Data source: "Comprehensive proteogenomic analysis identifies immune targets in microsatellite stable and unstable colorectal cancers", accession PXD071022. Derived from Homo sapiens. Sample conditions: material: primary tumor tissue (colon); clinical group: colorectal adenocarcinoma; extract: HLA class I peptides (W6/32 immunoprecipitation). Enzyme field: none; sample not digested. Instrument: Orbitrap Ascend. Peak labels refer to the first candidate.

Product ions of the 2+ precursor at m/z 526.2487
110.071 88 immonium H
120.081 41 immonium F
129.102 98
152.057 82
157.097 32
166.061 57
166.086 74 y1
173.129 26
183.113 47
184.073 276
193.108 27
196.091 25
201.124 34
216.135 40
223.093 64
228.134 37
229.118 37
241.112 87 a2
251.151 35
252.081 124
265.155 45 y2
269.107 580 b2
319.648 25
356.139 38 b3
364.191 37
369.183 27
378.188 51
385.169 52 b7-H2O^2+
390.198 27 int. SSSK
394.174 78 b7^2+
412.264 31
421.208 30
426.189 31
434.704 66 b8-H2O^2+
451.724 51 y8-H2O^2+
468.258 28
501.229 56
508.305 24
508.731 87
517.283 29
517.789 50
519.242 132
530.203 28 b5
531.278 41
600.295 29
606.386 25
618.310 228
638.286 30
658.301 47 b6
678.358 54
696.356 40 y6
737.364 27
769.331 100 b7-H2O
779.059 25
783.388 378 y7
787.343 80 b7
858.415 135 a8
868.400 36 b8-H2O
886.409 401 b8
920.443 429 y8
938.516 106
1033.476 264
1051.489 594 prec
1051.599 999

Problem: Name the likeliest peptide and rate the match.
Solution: MHSSSKEVF
Conf.: confident
Alternative assignments: none